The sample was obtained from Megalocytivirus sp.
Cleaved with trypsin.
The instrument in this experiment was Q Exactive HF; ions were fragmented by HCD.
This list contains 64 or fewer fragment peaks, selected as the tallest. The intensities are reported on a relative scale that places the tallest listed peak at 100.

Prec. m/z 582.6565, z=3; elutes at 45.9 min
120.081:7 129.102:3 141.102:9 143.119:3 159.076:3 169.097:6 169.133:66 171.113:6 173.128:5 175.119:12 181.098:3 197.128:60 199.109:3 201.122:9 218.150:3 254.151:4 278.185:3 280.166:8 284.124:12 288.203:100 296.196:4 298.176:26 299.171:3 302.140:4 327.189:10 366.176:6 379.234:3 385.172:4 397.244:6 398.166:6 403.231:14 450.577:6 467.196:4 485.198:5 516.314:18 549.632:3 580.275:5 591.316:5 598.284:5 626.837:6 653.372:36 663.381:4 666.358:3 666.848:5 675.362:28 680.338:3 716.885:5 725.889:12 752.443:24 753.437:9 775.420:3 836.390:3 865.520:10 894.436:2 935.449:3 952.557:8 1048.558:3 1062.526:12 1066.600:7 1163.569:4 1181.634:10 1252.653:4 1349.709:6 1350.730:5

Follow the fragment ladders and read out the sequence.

From precursor m/z 582.6565 and charge 3+, the neutral mass comes to 1744.948 Da.

y series, read from the C-terminus, starting from water plus a proton (19.018):
y1 175.119: +156.101 = R
y2 288.203: +113.084 = L/I
y3 403.231: +115.028 = D
y4 516.314: +113.083 = L/I
y5 653.372: +137.058 = H
y6 752.443: +99.071 = V
y7 865.520: +113.077 = L/I
y8 952.557: +87.037 = S
y9 1066.600: +114.043 = N
y10 1181.634: +115.034 = D
y11 1252.653: +71.019 = A
y12 1349.709: +97.056 = P
Taking the last y ion from MH+ leaves 396.25 = a gap, left open

b ladder as read from the N-terminus, with a proton (1.007) as the base:
b2 197.128: +196.121 = tentatively P + V, order unknown
b3 296.196: +99.068 = V
b4 397.244: +101.048 = T

Partial sequence: [196.121 Da]VTPADNSLVHLDLR. L stands for leucine or isoleucine, which have the same mass.

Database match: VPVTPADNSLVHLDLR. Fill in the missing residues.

VP weighs 196.121, for the gap of 196.121.
Its calculated mass is 1744.947 Da, and the precursor gives 1744.948.

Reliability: confident
Interpreted peaks:
m/z 141.102: internal PA-CO
m/z 169.097: internal PA
m/z 169.133: a2
m/z 171.113: internal TP-CO
m/z 173.128: internal VT-CO
m/z 175.119: y1
m/z 181.098: internal TP-H2O
m/z 197.128: b2
m/z 199.109: internal TP
m/z 201.122: internal VT
m/z 278.185: b3-H2O
m/z 280.166: internal PVT-H2O
m/z 284.124: internal PAD
m/z 288.203: y2
m/z 296.196: b3
m/z 298.176: internal PVT
m/z 327.189: y5++
m/z 366.176: internal HLD
m/z 379.234: b4-H2O
m/z 385.172: internal TPAD
m/z 397.244: b4
m/z 398.166: internal PADN
m/z 403.231: y3
m/z 485.198: internal PADNS
m/z 516.314: y4
m/z 549.632: y15+++
m/z 591.316: y10++
m/z 598.284: internal PADNSL
m/z 626.837: y11++
m/z 653.372: y5
m/z 666.358: y12-H2O++
m/z 666.848: y12-NH3++
m/z 675.362: y12++
m/z 716.885: y13-H2O++
m/z 725.889: y13++
m/z 752.443: y6
m/z 775.420: y14++
m/z 865.520: y7
m/z 952.557: y8
m/z 1066.600: y9
m/z 1181.634: y10
m/z 1252.653: y11
m/z 1349.709: y12